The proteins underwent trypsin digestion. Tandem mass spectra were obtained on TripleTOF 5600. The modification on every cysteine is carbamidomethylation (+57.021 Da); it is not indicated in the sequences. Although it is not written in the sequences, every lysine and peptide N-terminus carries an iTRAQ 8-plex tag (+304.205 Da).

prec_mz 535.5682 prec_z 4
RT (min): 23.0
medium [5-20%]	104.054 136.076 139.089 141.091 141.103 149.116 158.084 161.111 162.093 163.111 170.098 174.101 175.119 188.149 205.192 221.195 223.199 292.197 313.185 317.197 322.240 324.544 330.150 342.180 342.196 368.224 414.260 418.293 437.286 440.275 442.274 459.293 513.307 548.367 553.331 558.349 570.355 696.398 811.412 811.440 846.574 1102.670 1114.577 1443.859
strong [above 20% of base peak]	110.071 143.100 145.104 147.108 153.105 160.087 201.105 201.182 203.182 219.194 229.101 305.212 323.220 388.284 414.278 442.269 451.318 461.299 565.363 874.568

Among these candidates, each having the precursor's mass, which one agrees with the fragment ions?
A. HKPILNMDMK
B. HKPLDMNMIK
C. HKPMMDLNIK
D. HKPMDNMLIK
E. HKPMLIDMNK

It is E, HKPMLIDMNK. Ion types: b and y; matched: 5 for A, 5 for B, 7 for C, 7 for D and 11 for E.

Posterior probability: 0.99
Fragment assignments:
- 104.054: imm M
- 110.071: imm H
- 292.197: b2^3
- 305.212: intact tag
- 324.544: b3^3
- 368.224: b4^3
- 414.278: a1
- 442.269: b1
- 451.318: y1
- 565.363: y2
- 696.398: y3
- 811.440: y4
- 846.574: a2
- 874.568: b2
- 1102.670: b4
- 1443.859: b7